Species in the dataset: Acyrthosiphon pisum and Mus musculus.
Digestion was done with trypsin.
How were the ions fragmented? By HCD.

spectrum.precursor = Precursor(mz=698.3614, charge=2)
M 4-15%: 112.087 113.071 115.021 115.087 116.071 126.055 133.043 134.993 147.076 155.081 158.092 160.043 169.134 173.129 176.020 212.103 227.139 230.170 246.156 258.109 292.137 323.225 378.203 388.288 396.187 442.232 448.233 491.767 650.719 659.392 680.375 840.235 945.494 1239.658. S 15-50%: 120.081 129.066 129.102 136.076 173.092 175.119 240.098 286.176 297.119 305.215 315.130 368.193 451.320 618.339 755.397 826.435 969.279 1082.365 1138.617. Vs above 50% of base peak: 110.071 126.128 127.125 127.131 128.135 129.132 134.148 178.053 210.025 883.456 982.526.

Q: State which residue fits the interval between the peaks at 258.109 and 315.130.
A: Observed difference: 57.021. Matching residue: glycine (G). Residue mass: 57.021.

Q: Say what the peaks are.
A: 175.119 -> y1, 448.233 -> y3, 618.339 -> y5, 755.397 -> y6, 378.203 -> y6^2, 826.435 -> y7, 883.456 -> y8, 442.232 -> y8^2, 982.526 -> y9, 491.767 -> y9^2, 1138.617 -> y11, 258.109 -> b2, 315.130 -> b3, 158.092 -> y1-17, 240.098 -> b2-18, 297.119 -> b3-18, 396.187 -> b4-18, 110.071 -> Imm-H, 112.087 -> Imm-R-17, 133.043 -> Imm-C(cam)

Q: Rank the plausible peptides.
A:
1. EQGVVGAHGLLC(+57.02)R (0.99)

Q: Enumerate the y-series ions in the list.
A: y1, y3, y5, y6, y7, y8, y9 and y11.